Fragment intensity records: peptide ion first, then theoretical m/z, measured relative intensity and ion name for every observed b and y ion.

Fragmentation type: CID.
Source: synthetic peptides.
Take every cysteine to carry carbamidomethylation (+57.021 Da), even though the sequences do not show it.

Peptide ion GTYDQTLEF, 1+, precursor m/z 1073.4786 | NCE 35
322.140 1 b3
408.213 6 y3
437.167 37 b4
509.261 22 y4
565.225 83 b5
637.319 47 y5
666.273 141 b6
752.346 38 y6
779.357 471 b7
908.400 999 b8
915.409 46 y7
1016.457 4 y8

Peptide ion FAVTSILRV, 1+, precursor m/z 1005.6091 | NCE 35
318.181 39 b3
387.271 71 y3
419.229 50 b4
500.355 171 y4
506.261 56 b5
587.388 108 y5
619.345 102 b6
688.435 70 y6
732.429 77 b7
787.504 49 y7
858.541 41 y8
888.530 999 b8

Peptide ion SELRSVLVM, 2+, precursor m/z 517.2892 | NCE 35
150.058 102 y1
217.082 28 b2
249.127 218 y2
287.153 1 b5(2+)
330.166 8 b3
362.211 70 y3
393.229 109 b7(2+)
409.252 10 y7(2+)
442.764 999 b8(2+)
461.279 11 y4
473.773 6 y8(2+)
486.267 69 b4
548.311 14 y5
573.299 8 b5
672.367 146 b6
704.412 25 y6
785.452 569 b7
817.496 50 y7
884.520 925 b8
946.539 1 y8

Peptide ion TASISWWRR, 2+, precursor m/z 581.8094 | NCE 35
173.092 141 b2
175.119 281 y1
260.124 195 b3
331.220 107 y2
352.193 68 y4(2+)
373.208 58 b4
395.709 114 y5(2+)
452.251 247 y6(2+)
460.240 86 b5
495.767 553 y7(2+)
517.299 382 y3
531.286 248 y8(2+)
646.320 56 b6
703.379 118 y4
790.411 274 y5
832.399 55 b7
903.495 52 y6
988.500 999 b8
990.527 85 y7
1061.564 6 y8

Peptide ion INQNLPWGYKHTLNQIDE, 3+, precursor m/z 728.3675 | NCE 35
228.134 61 b2
263.087 111 y2
356.193 54 b3
376.171 16 y3
470.236 57 b4
485.235 3 y8(2+)
504.230 23 y4
549.283 41 y9(2+)
583.320 107 b5
607.819 2 b10(2+)
618.273 24 y5
630.815 25 y10(2+)
659.325 47 y11(2+)
676.349 9 b11(2+)
731.357 2 y6
752.365 24 y12(2+)
783.415 49 b13(2+)
800.891 827 y13(2+)
832.405 36 y7
840.436 36 b14(2+)
857.433 282 y14(2+)
866.452 14 b7
904.466 318 b15(2+)
914.455 719 y15(2+)
923.473 7 b8
961.008 866 b16(2+)
978.484 999 y16(2+)
1018.521 587 b17(2+)
1035.506 479 y17(2+)
1086.537 7 b9
1097.559 12 y9
1214.632 2 b10
1260.622 3 y10
1317.643 7 y11
1351.691 1 b11
1452.738 6 b12
1503.723 1 y12
1565.822 5 b13
1600.775 6 y13
1679.865 1 b14
1713.859 1 y14

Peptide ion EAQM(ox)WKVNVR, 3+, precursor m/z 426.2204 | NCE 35
175.119 13 y1
194.619 14 y3(2+)
201.087 10 b2
244.153 45 y4(2+)
274.187 41 y2
308.200 509 y5(2+)
329.146 4 b3
388.230 353 y3
395.681 10 b6(2+)
401.240 999 y6(2+)
445.215 1 b7(2+)
474.758 651 y7(2+)
487.299 247 y4
502.237 3 b8(2+)
538.787 176 y8(2+)
574.306 7 y9(2+)
615.394 2 y5
662.260 2 b5